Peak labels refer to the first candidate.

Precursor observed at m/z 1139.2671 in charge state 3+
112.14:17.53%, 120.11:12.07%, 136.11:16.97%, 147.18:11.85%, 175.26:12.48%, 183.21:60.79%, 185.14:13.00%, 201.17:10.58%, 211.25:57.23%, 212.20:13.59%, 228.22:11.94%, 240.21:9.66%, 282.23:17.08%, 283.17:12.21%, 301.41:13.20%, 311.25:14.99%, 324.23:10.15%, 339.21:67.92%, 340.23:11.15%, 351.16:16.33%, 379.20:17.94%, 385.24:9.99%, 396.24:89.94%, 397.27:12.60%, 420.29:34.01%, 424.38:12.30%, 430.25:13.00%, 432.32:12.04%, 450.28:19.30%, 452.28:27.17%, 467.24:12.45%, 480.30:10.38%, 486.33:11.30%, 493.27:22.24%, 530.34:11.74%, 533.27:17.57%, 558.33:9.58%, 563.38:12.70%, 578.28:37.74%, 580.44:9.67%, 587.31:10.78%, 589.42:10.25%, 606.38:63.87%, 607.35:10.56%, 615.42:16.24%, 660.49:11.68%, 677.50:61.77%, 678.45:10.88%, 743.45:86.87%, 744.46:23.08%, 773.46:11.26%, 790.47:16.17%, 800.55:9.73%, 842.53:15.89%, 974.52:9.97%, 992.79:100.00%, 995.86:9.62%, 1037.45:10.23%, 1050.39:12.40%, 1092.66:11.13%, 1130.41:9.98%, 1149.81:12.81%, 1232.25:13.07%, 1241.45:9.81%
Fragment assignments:
y1 +K	147.18
y3 +C(cam)L	420.29
y4 +L	533.27
y6 +PL	743.45
y7 +V	842.53
y9 +HL	1092.66
y10 +G	1149.81
y14^2	800.55
y18^2	992.79
y19^2 +D	1050.39
y22^2 +C(cam)GF	1232.25
b2 +(+26)-LA	211.25
b3 +Q	339.21
b4 +G	396.24
b5 +P	493.27
b6 +I	606.38
b7 +A	677.50
b8 +L	790.47
b4-17	379.20
b8-17	773.46
a1	112.14
a2	183.21
a3	311.25
immonium F	120.11
immonium Y	136.11
b4 iso1	397.27
b6 iso1	607.35
b7 iso1	678.45
y6 iso1	744.46
Best match: (+26)-LAQGPIALYC(cam)GFDPTADSLHLGHLVPLLC(cam)LK (good)
Monoisotopic mass: 3414.7832 Da
Mass error: -1.1 ppm
Explained intensity: 67%
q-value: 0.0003
Measured neutral mass: 3414.779 Da
Order not fixed by the main ion series: L1-A2, C10-F12, P14-D17, S18-L21, H23-L24, P26-L27, C29-L30

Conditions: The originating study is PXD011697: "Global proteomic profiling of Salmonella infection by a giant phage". Species: Salmonella phage SPN3US. Sample conditions: material: cells; medium: M9CA medium with glucose. enzyme=trypsin. Instrument = Orbitrap Fusion Lumos. Fragments were measured at unit resolution, so match them within 0.5 m/z.